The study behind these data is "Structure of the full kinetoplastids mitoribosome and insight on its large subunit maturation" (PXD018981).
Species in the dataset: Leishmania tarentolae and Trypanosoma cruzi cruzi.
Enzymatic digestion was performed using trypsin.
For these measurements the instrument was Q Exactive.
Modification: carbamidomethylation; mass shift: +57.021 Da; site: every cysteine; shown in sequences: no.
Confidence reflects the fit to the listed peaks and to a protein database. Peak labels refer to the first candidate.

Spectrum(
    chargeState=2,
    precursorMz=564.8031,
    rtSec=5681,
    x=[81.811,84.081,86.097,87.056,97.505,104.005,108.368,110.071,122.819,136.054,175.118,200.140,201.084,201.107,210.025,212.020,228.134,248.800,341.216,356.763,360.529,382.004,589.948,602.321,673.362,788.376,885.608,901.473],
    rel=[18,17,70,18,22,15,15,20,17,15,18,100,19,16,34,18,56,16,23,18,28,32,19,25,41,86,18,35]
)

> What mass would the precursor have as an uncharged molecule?
1127.592 Da. Working: subtract the proton mass 1.00728 from the m/z, then multiply by 2.

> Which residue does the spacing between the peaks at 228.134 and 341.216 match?
The gap is 113.082, which matches leucine or isoleucine (L/I), residue mass 113.084.

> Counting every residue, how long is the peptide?
It contains 11 residues.

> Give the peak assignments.
175.118 is y(1) +R, 602.321 is y(6), 673.362 is y(7) +A, 788.376 is y(8) +D, 901.473 is y(9) +I, 228.134 is b(2) +NL, 341.216 is b(3) +I, 87.056 is a(1), 200.140 is a(2), 86.097 is immonium L/I

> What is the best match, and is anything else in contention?
NLIDAGADAIR, very strong

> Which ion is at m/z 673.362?
That's y(7) at m/z 673.362, in other words the last 7 residues (AGADAIR), charge 1+.

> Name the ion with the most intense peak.
Assignment for m/z 200.140: a(2), i.e. the first 2 residues (NL), charge 1+, minus CO.

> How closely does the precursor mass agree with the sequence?
The expected m/z is 564.8040, making the error -1.6 ppm.